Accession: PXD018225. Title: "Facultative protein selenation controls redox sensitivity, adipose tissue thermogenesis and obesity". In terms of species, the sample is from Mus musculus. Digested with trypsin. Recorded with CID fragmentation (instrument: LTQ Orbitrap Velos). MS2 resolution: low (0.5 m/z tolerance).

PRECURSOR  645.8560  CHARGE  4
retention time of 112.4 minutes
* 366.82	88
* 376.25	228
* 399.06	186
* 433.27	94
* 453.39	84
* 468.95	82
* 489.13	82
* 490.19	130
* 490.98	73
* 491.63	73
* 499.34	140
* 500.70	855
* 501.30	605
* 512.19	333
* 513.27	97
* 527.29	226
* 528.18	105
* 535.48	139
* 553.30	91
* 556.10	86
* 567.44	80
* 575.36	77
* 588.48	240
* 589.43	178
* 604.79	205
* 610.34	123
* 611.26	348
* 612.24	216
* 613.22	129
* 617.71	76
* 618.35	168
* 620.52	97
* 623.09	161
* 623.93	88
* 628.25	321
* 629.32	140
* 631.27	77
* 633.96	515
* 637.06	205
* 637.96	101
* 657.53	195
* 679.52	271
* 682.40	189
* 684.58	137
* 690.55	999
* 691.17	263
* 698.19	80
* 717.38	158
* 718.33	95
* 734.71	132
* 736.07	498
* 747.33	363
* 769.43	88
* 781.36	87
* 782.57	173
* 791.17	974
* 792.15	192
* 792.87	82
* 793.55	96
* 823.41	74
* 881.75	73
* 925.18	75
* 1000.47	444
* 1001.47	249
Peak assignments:
y1 +K[TMT6plex]	376.25
y3 +C[Nethylmaleimide]L	717.38
y6 +PGE	1000.47
y6^2	500.70
y7^2 +K[TMT6plex]	679.52
y8^2 +L	736.07
y9^2 +N	792.87
y12^3 +SNL	633.96
y14^3 +VA	690.55
y16^3 +GL	747.33
y17^3 +C[Nethylmaleimide]	823.41
b3 +[Acetyl]-AC[Nethylmaleimide]G	399.06
b4 +L	512.19
b5 +V	611.26
b7 +AS	769.43
b12^2	791.17
b4 isotope	513.27
y3 isotope	718.33
y6 isotope	1001.47
Interpretation: [Acetyl]-AC[Nethylmaleimide]GLVASNLNLK[TMT6plex]PGEC[Nethylmaleimide]LK[TMT6plex]
Posterior probability: 99%
Other candidates: none close
Molecular formula: C108[13C]8H192N26[15N]2O33S2 | Intensity explained: 51% | Bonds covered: 13 of 17 | From protein: Galectin-1 (Lgals1, P16045) | Residues: 2-19 | Species: Mus musculus | Measured neutral mass: 2579.395 Da | Order not shown by the fragments: N8-L9, P13-E15, C16-L17